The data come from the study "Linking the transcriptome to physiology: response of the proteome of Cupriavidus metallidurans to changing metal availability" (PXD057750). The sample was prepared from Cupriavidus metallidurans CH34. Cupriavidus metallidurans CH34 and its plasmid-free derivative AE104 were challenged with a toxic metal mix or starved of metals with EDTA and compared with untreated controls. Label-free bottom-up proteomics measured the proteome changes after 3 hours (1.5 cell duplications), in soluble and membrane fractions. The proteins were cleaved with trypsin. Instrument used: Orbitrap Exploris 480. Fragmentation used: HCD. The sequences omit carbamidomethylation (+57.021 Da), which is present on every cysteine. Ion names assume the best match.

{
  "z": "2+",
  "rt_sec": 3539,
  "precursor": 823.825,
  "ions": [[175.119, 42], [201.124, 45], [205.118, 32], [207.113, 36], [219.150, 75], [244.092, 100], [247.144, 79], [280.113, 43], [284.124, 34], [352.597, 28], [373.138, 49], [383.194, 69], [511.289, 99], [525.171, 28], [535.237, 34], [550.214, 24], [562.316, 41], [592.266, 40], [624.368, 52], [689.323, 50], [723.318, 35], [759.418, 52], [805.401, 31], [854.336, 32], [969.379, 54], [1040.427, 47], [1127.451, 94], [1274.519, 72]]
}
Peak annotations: 175.119 (y1 +R), 535.237 (y5), 592.266 (y6 +G), 723.318 (y7 +M), 854.336 (y8 +M), 969.379 (y9 +D), 1040.427 (y10 +A), 1127.451 (y11 +S), 1274.519 (y12 +F), 244.092 (b2 +DQ), 373.138 (b3 +E)
Call: DQEFSADMMGSESGR 0.99
Calculated monoisotopic mass: 1645.6348 Da
Intensity explained: 42%
Bonds covered: 10 of 14
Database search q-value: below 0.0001
Neutral mass: 1645.635 Da
Order not shown by the fragments: D1-Q2, S11-G14